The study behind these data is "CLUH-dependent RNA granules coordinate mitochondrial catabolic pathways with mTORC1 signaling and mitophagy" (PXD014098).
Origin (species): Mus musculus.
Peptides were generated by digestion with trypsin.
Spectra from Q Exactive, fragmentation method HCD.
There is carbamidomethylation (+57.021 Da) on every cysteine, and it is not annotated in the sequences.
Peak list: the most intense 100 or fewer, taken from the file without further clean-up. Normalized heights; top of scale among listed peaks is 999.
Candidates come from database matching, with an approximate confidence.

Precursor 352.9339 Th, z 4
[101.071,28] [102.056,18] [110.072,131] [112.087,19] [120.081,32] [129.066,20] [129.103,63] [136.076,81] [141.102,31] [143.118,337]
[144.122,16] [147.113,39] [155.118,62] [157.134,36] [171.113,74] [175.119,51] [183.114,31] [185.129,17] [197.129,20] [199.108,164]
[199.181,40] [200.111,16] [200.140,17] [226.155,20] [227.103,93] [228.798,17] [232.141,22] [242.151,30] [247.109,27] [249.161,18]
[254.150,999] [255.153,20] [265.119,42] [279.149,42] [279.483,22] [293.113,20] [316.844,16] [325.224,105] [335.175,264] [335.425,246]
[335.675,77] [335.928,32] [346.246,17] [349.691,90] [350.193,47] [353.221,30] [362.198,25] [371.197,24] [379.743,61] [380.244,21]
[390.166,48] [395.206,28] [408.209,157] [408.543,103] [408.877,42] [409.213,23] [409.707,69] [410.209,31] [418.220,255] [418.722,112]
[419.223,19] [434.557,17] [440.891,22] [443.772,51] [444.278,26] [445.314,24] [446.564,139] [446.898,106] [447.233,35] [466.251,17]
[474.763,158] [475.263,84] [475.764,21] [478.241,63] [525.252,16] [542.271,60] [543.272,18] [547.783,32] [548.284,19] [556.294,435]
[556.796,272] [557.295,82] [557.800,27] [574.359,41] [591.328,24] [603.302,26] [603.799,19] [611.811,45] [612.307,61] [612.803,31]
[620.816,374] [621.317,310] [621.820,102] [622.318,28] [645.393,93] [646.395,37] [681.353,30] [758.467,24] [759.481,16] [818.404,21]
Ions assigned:
175.12  y1 +R
232.14  y2 +G
395.21  y3 +Y
542.27  y4 +F
349.69  y5^2 +R
418.22  y6^2 +H
279.15  y6^3
474.76  y7^2 +L
316.84  y7^3
556.29  y8^2 +Y
371.20  y8^3
620.82  y9^2 +E
446.56  y10^3 +P
335.18  y10^4
681.35  y5-NH3
818.40  y6-NH3
409.71  y6-NH3^2
466.25  y7-NH3^2
547.78  y8-NH3^2
611.81  y9-H2O^2
612.31  y9-NH3^2
141.10  a2
390.17  internal PEY
102.06  imm(E)
110.07  imm(H)
112.09  imm(R-NH3)
120.08  imm(F)
136.08  imm(Y)
279.48  y6^3 isotope
335.43  y10^4 isotope
335.68  y10^4 2nd isotope
335.93  y10^4 3rd isotope
350.19  y5^2 isotope
410.21  y6-NH3^2 isotope
418.72  y6^2 isotope
419.22  y6^2 2nd isotope
446.90  y10^3 isotope
447.23  y10^3 2nd isotope
475.26  y7^2 isotope
475.76  y7^2 2nd isotope
543.27  y4 isotope
548.28  y8-NH3^2 isotope
556.80  y8^2 isotope
557.30  y8^2 2nd isotope
557.80  y8^2 3rd isotope
612.80  y9-NH3^2 isotope
621.32  y9^2 isotope
621.82  y9^2 2nd isotope
622.32  y9^2 3rd isotope
Best candidate: APEYLHRFYGR (confidence 0.99)
Elemental formula: C66H93N19O16
Theoretical neutral mass: 1407.7048 Da
Precursor error: +1.2 ppm
Backbone bonds with an ion: 10 of 10
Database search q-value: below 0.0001
Source protein: Ras GTPase-activating protein-binding protein 2 (G3bp2, P97379)
Protein's organism: Mus musculus
Neutral mass: 1407.706 Da